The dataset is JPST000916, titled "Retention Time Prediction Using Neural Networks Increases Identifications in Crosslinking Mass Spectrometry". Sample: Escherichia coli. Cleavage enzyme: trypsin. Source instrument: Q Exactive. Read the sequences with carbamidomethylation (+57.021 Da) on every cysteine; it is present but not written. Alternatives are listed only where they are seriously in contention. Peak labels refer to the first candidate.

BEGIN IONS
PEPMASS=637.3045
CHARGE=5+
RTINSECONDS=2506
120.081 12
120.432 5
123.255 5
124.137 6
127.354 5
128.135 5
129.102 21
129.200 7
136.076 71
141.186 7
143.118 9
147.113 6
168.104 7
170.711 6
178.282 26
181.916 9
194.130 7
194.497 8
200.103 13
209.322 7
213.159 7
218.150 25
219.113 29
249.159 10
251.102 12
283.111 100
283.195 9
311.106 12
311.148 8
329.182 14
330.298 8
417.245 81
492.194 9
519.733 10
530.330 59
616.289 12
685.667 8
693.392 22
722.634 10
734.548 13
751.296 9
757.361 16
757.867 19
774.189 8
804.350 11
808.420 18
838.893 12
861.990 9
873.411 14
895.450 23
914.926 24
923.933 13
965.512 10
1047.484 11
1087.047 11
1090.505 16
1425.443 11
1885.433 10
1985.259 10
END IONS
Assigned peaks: 283.11 [a2], 417.25 [y4], 136.08 [imm. Y], 530.33 [y5], 218.15 [y2], 895.45 [y8], 693.39 [y6], 129.10 [y1-H2O], 808.42 [y7], 329.18 [y3-NH3], 200.10 [int. AQ], 251.10 [int. YS], 311.11 [b2], 147.11 [y1]
Putative peptide: M[+15.9949]YPVDLHM[+15.9949]HTVASTHAYSTLSDYIAQAK (confidence 90%)
Modified residues: oxidation on M1 and oxidation on M8
Molecular formula: C140H212N36O45S2
Calculated mass: 3181.4849 Da
Precursor error: +0.4 ppm
Share of listed intensity explained: 50%
Bonds covered: 8 of 27
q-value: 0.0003
From protein: Probable phosphatase YcdX (ycdX, Q8X9J6)
Species: Escherichia coli